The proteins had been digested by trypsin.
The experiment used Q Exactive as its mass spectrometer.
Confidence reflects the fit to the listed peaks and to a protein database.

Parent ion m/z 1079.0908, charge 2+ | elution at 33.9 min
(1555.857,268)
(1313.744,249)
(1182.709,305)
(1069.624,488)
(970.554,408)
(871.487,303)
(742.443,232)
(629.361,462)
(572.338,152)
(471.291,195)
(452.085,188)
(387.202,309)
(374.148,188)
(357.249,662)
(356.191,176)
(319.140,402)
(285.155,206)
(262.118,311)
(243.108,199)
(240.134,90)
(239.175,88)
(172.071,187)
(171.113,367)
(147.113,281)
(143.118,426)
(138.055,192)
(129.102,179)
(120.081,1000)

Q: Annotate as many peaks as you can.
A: 120.081 -> immonium F | 129.102 -> y1-H2O | 143.118 -> a2 | 147.113 -> y1 | 171.113 -> b2 | 172.071 -> internal NG | 243.108 -> internal NQ | 262.118 -> internal FN | 285.155 -> internal NGL | 319.140 -> internal FNG | 356.191 -> internal LNQ | 357.249 -> y3 | 374.148 -> internal NQM | 471.291 -> y4 | 572.338 -> y5 | 629.361 -> y6 | 742.443 -> y7 | 871.487 -> y8 | 970.554 -> y9 | 1069.624 -> y10 | 1182.709 -> y11 | 1313.744 -> y12 | 1555.857 -> y14

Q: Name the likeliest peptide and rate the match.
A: {"AVFNGLNQMIVVELGTNPLK": "99%"}

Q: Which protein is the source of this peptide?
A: Decorin (DCN, O46542), residues 169 to 188.

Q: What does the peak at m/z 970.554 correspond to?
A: The peak at m/z 970.554 is the ion y9, which here means the last 9 residues (VELGTNPLK), charge 1+.